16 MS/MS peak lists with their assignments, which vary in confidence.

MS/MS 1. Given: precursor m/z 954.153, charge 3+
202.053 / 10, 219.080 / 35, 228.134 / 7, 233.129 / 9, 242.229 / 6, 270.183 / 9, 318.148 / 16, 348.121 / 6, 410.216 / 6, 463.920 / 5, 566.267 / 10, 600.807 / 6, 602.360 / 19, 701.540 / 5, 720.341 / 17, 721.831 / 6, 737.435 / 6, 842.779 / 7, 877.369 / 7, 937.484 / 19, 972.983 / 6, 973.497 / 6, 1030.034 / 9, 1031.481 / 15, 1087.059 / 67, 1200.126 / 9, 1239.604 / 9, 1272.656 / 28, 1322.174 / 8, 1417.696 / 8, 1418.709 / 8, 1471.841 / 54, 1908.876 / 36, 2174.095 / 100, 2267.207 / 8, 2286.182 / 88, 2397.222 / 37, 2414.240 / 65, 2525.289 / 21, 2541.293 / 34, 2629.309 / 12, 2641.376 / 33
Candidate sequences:
  AM[+15.9949]VQQINNAAESDGARPIIFDTIVNR isolated at M+1: 0.90
Share of listed intensity explained: 54%; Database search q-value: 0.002; Protein's organism: Pseudomonas aeruginosa
Fragment assignments:
602.360  y5
1471.841  y13
937.484  y17++
1030.034  y19++
1087.059  y20++
2286.182  y21
2414.240  y22
2641.376  y24
219.080  b2
318.148  b3
2397.222  y22-NH3
2525.289  y23-NH3
228.134  internal VQ

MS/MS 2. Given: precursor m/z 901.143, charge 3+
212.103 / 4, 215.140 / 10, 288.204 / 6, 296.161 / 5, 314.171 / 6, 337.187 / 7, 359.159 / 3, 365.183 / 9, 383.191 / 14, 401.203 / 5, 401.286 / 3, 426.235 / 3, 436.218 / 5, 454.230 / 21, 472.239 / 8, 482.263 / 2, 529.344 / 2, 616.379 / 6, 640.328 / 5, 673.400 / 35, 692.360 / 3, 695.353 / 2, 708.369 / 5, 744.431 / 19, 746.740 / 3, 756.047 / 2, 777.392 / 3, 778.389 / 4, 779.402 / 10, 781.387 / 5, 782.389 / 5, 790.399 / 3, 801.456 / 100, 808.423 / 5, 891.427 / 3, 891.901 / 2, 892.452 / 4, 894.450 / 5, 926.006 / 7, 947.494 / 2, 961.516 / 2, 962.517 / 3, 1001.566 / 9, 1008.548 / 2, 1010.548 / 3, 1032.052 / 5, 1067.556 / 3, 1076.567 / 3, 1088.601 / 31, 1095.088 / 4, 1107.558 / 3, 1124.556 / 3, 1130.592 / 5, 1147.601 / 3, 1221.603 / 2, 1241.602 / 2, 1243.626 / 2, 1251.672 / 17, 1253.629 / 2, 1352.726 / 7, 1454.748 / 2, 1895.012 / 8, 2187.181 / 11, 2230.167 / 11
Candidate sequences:
  EIASAPAPAPK[+43.0058]ATTTYSTVGAGSQILR: 0.90
Share of listed intensity explained: 71%; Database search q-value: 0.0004; Protein's organism: Pseudomonas aeruginosa
Fragment assignments:
288.204  y2
401.286  y3
529.344  y4
616.379  y5
673.400  y6
744.431  y7
801.456  y8
1001.566  y10
1088.601  y11
1251.672  y12
1352.726  y13
947.494  y18++
2230.167  y22
314.171  b3
401.203  b4
472.239  b5
640.328  b7
808.423  b9
1076.567  b11
1147.601  b12
296.161  b3-H2O
383.191  b4-H2O
454.230  b5-H2O
790.399  b9-H2O
1130.592  b12-NH3
892.452  b18-H2O++
215.140  a2
337.187  internal APAP

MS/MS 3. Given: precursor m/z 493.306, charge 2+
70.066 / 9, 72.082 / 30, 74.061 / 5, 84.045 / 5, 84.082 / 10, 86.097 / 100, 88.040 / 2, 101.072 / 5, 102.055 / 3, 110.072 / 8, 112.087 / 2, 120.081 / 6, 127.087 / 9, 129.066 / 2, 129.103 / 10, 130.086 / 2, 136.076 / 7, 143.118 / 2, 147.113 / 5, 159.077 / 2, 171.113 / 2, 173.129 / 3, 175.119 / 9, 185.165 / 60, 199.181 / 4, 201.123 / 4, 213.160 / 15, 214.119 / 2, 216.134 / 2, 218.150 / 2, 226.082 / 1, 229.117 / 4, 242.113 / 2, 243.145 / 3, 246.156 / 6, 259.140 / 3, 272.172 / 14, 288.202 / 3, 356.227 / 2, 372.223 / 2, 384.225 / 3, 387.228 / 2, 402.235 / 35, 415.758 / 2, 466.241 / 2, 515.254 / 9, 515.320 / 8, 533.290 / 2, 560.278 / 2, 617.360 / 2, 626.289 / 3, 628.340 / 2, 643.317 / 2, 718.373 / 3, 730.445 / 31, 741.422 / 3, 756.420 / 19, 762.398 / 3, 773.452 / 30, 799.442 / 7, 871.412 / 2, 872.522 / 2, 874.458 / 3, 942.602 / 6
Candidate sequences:
  LVSK[+43.0058]LPSAK: 0.90
Share of listed intensity explained: 64%; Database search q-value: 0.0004; Protein's organism: Pseudomonas aeruginosa
Fragment assignments:
147.113  y1
218.150  y2
402.235  y4
515.320  y5
773.452  y7
387.228  y7++
872.522  y8
213.160  b2
129.103  y1-H2O
130.086  y1-NH3
201.123  y2-NH3
384.225  y4-H2O
756.420  y7-NH3
185.165  a2
159.077  internal SA
259.140  internal SK[+43.0058]
372.223  internal SK[+43.0058]L
70.066  P immonium
72.082  V immonium
84.082  K-NH3 immonium
86.097  L/I immonium

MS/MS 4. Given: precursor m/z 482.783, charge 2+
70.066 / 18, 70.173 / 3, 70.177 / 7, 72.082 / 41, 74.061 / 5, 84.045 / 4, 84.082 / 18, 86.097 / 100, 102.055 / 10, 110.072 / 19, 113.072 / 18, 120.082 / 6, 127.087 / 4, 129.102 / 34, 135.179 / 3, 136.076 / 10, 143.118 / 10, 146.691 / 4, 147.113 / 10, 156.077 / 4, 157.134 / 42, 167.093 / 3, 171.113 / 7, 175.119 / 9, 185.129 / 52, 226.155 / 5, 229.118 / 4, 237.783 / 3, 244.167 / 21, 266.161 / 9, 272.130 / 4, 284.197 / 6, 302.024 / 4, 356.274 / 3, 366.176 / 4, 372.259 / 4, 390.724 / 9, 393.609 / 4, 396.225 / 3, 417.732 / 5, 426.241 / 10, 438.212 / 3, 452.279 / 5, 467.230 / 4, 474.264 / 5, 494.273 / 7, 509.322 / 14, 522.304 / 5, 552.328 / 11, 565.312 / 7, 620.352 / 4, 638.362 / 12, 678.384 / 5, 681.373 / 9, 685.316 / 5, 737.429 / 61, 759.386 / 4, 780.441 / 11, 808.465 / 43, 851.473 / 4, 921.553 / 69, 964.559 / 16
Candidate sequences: no reliable match

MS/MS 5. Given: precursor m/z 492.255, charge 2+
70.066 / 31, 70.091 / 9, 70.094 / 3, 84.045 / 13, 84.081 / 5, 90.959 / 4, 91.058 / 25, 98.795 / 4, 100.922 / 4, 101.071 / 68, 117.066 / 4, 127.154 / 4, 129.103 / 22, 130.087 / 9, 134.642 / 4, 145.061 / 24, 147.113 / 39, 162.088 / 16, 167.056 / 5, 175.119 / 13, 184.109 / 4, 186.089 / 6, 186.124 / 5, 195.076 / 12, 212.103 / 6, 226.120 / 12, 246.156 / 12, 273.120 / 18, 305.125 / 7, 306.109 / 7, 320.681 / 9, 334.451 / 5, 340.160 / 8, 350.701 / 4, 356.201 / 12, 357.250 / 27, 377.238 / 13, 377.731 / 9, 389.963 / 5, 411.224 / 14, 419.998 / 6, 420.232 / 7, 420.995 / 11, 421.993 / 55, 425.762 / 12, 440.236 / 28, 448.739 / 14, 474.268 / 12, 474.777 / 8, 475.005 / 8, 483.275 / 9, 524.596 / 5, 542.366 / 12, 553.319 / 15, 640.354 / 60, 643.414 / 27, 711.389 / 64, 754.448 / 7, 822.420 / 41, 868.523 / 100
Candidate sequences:
  SGQASLH[+57.0215]AR: 0.90
Share of listed intensity explained: 41%; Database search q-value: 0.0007; Protein's organism: Pseudomonas aeruginosa
Fragment assignments:
175.119  y1
246.156  y2
440.236  y3
553.319  y4
640.354  y5
320.681  y5++
711.389  y6
356.201  y6++
420.232  y7++
448.739  y8++
145.061  b2
273.120  b3
822.420  y7-NH3
411.224  y7-H2O++
117.066  a2
84.045  Q-NH3 immonium
101.071  Q immonium

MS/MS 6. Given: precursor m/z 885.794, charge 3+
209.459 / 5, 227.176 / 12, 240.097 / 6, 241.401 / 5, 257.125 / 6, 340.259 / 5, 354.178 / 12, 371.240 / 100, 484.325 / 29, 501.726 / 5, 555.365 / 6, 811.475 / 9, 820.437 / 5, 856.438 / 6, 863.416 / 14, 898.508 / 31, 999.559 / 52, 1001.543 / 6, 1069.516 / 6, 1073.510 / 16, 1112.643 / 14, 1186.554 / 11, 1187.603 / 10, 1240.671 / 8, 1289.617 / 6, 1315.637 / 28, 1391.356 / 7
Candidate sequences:
  SVAGGLAESDDALVEQLTSQQALPVR isolated at M+1: 0.90
Share of listed intensity explained: 64%; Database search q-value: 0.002; Protein's organism: Pseudomonas aeruginosa
Fragment assignments:
371.240  y3
484.325  y4
555.365  y5
811.475  y7
898.508  y8
999.559  y9
1112.643  y10
1186.554  b13
354.178  b5-H2O
257.125  internal QQ

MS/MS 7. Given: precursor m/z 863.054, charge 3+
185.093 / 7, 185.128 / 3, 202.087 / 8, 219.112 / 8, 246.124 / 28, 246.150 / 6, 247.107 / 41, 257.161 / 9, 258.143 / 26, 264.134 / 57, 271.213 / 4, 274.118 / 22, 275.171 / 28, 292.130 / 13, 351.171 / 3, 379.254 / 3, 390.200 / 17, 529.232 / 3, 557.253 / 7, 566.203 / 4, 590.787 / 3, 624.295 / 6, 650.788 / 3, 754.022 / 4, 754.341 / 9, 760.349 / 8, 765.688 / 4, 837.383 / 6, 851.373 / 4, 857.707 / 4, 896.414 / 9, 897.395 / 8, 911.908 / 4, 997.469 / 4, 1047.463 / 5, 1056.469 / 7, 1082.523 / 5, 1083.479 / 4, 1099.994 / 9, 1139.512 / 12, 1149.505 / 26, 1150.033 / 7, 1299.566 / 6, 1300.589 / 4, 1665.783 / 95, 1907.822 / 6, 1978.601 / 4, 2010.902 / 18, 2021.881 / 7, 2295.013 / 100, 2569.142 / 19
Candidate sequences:
  QYPSTSTTVEGHTDSVGTDAYN[+0.9840]QK: 0.90
Share of listed intensity explained: 52%; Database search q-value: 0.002; Protein's organism: Pseudomonas aeruginosa
Fragment assignments:
275.171  y2
390.200  y3
624.295  y5
897.395  y8
1083.479  y10
1299.566  y12
911.908  y17++
2010.902  y19
1056.469  y20++
1099.994  y21++
292.130  b2
257.161  y2-H2O
258.143  y2-NH3
1047.463  y20-H2O++
1139.512  y22-H2O++
274.118  b2-H2O
837.383  b16-NH3++
2295.013  b22-H2O
264.134  a2
185.093  internal PS

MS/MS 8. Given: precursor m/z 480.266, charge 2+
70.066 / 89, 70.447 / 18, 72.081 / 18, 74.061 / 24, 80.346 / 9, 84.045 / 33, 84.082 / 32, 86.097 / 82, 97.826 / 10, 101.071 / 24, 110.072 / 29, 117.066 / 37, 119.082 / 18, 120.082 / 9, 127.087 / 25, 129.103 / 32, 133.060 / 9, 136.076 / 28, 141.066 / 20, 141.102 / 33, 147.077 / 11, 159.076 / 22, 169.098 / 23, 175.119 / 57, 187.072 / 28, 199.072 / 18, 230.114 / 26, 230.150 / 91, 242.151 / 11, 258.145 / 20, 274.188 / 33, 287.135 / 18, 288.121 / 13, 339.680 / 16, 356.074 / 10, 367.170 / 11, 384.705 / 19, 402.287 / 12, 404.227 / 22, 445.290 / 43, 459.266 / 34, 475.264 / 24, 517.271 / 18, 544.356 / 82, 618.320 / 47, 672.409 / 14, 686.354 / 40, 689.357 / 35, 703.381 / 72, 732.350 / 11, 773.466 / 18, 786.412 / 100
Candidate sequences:
  ADTQVK[+43.0058]VR: 0.90
Share of listed intensity explained: 28%; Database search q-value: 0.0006
Fragment assignments:
175.119  y1
274.188  y2
445.290  y3
544.356  y4
773.466  y6
187.072  b2
288.121  b3
686.354  b6
159.076  a2
72.081  V immonium
74.061  T immonium
84.045  Q-NH3 immonium
101.071  Q immonium

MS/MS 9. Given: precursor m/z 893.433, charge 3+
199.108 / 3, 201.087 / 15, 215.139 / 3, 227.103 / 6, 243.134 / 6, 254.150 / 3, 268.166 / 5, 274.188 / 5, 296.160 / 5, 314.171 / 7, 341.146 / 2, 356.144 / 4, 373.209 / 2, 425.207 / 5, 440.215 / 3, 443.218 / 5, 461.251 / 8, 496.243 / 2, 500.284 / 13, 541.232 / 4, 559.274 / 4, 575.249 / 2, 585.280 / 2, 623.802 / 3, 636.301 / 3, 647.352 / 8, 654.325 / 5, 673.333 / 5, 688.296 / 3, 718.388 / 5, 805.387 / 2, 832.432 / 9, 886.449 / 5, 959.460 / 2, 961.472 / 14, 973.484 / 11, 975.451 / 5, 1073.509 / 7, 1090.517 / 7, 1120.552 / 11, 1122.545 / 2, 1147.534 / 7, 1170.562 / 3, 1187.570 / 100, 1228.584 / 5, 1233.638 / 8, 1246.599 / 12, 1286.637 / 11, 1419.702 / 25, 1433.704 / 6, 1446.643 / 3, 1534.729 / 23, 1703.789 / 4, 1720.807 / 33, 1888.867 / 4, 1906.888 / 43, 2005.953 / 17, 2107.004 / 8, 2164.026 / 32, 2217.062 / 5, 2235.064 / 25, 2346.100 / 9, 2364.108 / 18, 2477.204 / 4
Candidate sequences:
  EAIEAGTVWWDGELFSGRPDWQK isolated at M+1: 0.99
Share of listed intensity explained: 56%; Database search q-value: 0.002
Fragment assignments:
461.251  y3
673.333  y5
886.449  y7
973.484  y8
1120.552  y9
1233.638  y10
1419.702  y12
1534.729  y13
1720.807  y14
1906.888  y15
2005.953  y16
2107.004  y17
2164.026  y18
2235.064  y19
2364.108  y20
2477.204  y21
201.087  b2
314.171  b3
443.218  b4
1703.789  y14-NH3
1888.867  y15-H2O
1073.509  y18-H2O++
2346.100  y20-H2O
296.160  b3-H2O
425.207  b4-H2O
496.243  b5-H2O
215.139  internal IE-CO
243.134  internal IE

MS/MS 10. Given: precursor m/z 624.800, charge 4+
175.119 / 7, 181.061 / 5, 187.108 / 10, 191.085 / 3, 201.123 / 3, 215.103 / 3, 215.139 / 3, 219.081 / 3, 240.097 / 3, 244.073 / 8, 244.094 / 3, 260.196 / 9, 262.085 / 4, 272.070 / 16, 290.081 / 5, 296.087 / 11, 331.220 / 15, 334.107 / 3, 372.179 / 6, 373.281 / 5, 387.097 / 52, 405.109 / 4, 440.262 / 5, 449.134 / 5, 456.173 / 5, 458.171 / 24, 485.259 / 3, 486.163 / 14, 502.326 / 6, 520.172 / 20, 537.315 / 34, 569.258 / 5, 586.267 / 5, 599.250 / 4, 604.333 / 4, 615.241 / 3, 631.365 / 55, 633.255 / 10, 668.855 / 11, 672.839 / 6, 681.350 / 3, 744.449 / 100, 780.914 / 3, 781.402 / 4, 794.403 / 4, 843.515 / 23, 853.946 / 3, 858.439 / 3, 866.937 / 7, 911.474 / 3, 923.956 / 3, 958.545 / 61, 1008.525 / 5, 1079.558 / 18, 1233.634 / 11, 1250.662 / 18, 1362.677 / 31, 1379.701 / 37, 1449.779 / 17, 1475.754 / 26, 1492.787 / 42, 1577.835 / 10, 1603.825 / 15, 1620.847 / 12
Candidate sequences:
  M[+15.9949]ADDALNEQLEK[+43.0058]AQAYISDRR: 0.65
Fragment assignments:
175.119  y1
331.220  y2
1008.525  y8
1079.558  y9
1250.662  y10
1379.701  y11
1492.787  y12
1620.847  y13
219.081  b2
334.107  b3
449.134  b4
520.172  b5
633.255  b6
1233.634  y10-NH3
1362.677  y11-NH3
681.350  y11-H2O++
1475.754  y12-NH3
1603.825  y13-NH3
866.937  y14-NH3++
923.956  y15-NH3++
456.173  b5-CH4SO
569.258  b6-CH4SO
615.241  b6-H2O
191.085  a2

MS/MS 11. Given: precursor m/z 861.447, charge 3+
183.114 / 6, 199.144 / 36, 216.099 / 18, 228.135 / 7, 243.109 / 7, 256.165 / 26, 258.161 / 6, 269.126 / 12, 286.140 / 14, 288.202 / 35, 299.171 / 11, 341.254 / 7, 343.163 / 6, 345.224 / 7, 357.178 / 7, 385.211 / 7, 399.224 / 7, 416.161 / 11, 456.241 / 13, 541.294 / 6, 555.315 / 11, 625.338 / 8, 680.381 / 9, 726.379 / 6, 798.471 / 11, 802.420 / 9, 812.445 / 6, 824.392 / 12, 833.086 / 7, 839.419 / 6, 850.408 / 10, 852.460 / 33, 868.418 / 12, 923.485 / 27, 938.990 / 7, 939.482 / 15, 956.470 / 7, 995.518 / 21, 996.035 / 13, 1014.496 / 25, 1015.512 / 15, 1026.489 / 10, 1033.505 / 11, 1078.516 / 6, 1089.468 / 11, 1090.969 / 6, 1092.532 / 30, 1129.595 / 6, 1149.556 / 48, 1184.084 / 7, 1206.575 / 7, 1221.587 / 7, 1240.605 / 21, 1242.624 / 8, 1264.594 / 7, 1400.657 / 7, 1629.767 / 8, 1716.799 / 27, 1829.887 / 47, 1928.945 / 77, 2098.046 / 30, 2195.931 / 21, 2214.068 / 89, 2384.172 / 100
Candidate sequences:
  VVGIDAVVLSTQHNPEVSYND[+57.0215]LR: 0.55
  VVGIDAVVLSTQH[+57.0215]NPEVSYNDLR: 0.10
The fragments leave the site open.
Fragment assignments (best match):
288.202  y2
824.392  y6
1149.556  y9
1400.657  y11
1629.767  y13
1716.799  y14
1829.887  y15
1928.945  y16
1014.496  y17++
2214.068  y19
2384.172  y21
199.144  b2
256.165  b3
555.315  b6
923.485  b18++
956.470  y16-NH3++
1184.084  y21-NH3++
286.140  internal D[+57.0215]L
357.178  internal GIDA
385.211  internal VGID
399.224  internal IDAV

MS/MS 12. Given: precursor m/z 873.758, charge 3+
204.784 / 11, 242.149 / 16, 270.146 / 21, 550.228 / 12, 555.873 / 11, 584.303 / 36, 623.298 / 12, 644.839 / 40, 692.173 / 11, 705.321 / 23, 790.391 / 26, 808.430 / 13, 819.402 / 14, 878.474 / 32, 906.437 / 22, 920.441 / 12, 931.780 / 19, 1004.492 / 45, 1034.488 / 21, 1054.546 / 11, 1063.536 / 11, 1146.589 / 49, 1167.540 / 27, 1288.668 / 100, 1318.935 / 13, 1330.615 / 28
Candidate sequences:
  LRDDATFANYYPGANAAALGYVER isolated at M+1: 0.90
Share of listed intensity explained: 56%; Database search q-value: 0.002
Fragment assignments:
878.474  y8
1063.536  y10
1288.668  y13
644.839  y13++
819.402  b7
1004.492  b9
1167.540  b10
1330.615  b11
906.437  b17++
705.321  b12-H2O++
242.149  internal ALG

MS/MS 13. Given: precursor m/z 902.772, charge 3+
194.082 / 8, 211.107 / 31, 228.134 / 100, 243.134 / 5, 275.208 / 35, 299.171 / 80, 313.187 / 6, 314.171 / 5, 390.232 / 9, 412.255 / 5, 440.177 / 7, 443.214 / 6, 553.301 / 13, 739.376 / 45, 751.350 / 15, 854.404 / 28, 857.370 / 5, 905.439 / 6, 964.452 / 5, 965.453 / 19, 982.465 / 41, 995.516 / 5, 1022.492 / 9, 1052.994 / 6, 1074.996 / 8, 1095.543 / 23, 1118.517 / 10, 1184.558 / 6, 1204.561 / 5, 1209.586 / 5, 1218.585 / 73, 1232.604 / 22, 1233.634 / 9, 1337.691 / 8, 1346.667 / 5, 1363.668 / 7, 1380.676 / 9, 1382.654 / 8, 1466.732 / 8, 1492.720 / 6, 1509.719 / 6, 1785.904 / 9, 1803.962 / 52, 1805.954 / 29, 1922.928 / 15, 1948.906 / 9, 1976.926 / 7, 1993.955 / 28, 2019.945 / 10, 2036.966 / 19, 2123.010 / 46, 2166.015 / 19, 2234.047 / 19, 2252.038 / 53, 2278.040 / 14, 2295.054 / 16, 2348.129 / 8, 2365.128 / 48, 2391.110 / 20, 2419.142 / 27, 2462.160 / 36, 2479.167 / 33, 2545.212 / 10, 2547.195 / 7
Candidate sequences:
  VQALEEANNDLENK[+43.0058]IQDWYDKK: 0.90
Share of listed intensity explained: 53%; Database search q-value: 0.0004; Protein's organism: Homo sapiens
Fragment assignments:
275.208  y2
390.232  y3
553.301  y4
739.376  y5
854.404  y6
982.465  y7
1095.543  y8
1380.676  y10
1509.719  y11
2036.966  y16
2166.015  y17
2295.054  y18
1204.561  y19++
2479.167  y20
228.134  b2
299.171  b3
412.255  b4
964.452  y7-H2O
1363.668  y10-NH3
1492.720  y11-NH3
1948.906  y15-NH3
2019.945  y16-NH3
1074.996  y17-NH3++
2278.040  y18-NH3
2391.110  y19-NH3
2462.160  y20-NH3
211.107  b2-NH3
243.134  internal LE
313.187  internal QAL
314.171  internal ALE
443.214  internal ALEE

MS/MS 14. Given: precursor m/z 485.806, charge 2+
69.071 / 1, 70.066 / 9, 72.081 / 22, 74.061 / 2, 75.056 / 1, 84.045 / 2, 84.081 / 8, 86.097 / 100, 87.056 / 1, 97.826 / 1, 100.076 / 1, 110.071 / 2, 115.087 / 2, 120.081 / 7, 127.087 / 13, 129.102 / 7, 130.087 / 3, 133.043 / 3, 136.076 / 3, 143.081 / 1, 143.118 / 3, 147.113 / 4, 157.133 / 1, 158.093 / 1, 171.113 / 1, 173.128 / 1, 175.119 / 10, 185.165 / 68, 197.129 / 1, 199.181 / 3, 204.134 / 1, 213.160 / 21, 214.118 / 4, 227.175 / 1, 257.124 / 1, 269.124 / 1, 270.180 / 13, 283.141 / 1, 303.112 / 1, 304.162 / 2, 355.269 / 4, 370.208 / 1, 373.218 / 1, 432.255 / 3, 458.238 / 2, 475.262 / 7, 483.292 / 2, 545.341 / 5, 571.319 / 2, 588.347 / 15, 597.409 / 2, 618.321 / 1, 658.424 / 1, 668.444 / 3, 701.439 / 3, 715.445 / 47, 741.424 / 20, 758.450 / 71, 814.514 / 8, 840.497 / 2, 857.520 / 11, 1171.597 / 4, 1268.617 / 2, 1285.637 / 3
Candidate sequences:
  IVGLIK[+43.0058]ER: 0.90
Share of listed intensity explained: 68%; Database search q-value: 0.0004; Protein's organism: Pseudomonas aeruginosa
Fragment assignments:
175.119  y1
304.162  y2
475.262  y3
588.347  y4
758.450  y6
857.520  y7
213.160  b2
270.180  b3
158.093  y1-NH3
458.238  y3-NH3
571.319  y4-NH3
741.424  y6-NH3
840.497  y7-NH3
185.165  a2
143.118  internal GL-CO
171.113  internal GL
199.181  internal LI-CO
227.175  internal LI
72.081  V immonium
84.045  E-H2O immonium
86.097  L/I immonium

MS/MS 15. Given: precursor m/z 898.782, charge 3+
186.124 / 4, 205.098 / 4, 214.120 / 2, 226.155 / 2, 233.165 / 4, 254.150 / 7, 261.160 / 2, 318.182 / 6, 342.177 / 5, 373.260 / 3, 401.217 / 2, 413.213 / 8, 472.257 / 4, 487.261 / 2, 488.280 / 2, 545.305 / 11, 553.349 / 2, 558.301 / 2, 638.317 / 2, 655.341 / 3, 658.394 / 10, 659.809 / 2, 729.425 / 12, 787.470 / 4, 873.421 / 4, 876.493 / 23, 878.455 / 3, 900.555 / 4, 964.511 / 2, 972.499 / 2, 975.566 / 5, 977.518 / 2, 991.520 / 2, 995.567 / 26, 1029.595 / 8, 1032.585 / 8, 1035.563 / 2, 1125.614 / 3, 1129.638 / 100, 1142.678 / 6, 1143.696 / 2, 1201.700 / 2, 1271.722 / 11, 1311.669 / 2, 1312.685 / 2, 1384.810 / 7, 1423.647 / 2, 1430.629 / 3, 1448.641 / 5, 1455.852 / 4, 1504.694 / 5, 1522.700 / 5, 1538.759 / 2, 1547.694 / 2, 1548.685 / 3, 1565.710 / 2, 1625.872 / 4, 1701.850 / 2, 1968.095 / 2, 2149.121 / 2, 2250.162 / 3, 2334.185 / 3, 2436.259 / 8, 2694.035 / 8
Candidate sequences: no reliable match

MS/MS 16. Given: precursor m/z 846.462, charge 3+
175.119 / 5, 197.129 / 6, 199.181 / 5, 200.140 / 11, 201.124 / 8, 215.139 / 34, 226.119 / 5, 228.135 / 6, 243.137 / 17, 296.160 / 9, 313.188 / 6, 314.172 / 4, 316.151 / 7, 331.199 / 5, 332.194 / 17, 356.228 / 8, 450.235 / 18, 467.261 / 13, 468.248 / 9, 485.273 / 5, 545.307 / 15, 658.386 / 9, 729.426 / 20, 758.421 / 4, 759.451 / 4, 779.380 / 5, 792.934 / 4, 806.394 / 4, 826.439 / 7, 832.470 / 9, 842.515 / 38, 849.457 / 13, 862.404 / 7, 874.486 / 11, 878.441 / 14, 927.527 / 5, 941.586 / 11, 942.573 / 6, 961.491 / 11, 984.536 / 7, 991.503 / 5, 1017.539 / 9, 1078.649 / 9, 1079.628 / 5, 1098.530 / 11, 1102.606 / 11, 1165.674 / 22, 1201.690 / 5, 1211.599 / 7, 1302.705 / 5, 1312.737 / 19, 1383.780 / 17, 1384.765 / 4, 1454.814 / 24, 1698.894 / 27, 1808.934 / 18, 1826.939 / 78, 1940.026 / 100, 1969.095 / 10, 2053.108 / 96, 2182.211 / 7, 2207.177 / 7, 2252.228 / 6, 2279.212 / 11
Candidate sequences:
  EIAK[+43.0058]LLENEAAFSHVIALNVGGAK: 0.90
Share of listed intensity explained: 70%; Protein's organism: Pseudomonas aeruginosa
Fragment assignments:
332.194  y4
545.307  y6
658.386  y7
729.426  y8
842.515  y9
941.586  y10
1078.649  y11
1165.674  y12
1312.737  y13
1383.780  y14
1454.814  y15
849.457  y17++
1826.939  y18
1940.026  y19
2053.108  y20
243.137  b2
314.172  b3
485.273  b4
356.228  b6++
1808.934  b16
200.140  y2-H2O
201.124  y2-NH3
2207.177  y21-NH3
296.160  b3-H2O
467.261  b4-H2O
468.248  b4-NH3
215.139  a2
228.135  internal LN

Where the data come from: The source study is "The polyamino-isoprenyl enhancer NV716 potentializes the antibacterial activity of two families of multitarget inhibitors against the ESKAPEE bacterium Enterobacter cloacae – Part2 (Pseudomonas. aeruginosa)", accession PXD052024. Sampled organism(s): Pseudomonas aeruginosa BWHPSA046. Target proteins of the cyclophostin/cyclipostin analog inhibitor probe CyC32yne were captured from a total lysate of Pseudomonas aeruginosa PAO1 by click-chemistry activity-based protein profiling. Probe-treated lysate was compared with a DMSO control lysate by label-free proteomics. The peptides come from proteins digested with trypsin. The spectra were recorded on Q Exactive Plus. Note that fragments of known charge are reported as if singly charged.